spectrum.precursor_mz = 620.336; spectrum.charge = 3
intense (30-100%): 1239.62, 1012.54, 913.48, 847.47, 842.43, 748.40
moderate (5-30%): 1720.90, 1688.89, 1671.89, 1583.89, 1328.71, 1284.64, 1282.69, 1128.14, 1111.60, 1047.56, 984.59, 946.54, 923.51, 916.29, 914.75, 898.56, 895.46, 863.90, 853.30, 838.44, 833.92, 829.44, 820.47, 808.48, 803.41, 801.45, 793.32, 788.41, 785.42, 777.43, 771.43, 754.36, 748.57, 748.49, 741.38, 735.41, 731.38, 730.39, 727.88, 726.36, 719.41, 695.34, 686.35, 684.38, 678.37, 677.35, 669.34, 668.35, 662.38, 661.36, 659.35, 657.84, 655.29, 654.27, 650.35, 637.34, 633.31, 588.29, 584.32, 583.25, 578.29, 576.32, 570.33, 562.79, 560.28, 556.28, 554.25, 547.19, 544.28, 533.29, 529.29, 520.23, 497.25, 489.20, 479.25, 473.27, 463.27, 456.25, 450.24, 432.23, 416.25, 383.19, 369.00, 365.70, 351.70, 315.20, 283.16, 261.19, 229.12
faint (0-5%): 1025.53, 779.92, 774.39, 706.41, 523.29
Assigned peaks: y7 (842.43) | y8 (913.48) | b8 (847.47) | b7 (748.40) | y9 (1012.54) | y6 (785.42) | y4 (570.33) | y15 (1688.89) | b7-NH3 (731.38) | y15-NH3 (1671.89) | y14^2+ (801.45) | b11-NH3^2+ (529.29) | b9 (946.54) | b7-H2O (730.39) | y8-H2O (895.46) | y5 (684.38) | b8-H2O (829.44) | y10 (1111.60) | b7-H2O^2+ (365.70)
Potential peptides:
1) AVSFKSQVVAGTNYFIK: 0.99
Modifications: none
Explained intensity: 44%
Bonds covered: 9 of 16
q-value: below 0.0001
Protein match: Cystatin-B (CSTB, P04080)
Protein positions: 40-56
Taxon: Homo sapiens
Measured neutral mass: 1857.986 Da
Residues whose order the peaks leave open: A1-V2, F4-Q7, Y14-K17

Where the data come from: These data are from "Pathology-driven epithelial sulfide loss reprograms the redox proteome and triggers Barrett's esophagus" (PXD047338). Sample: Homo sapiens. Protease used: trypsin. Acquired on timsTOF Pro 2.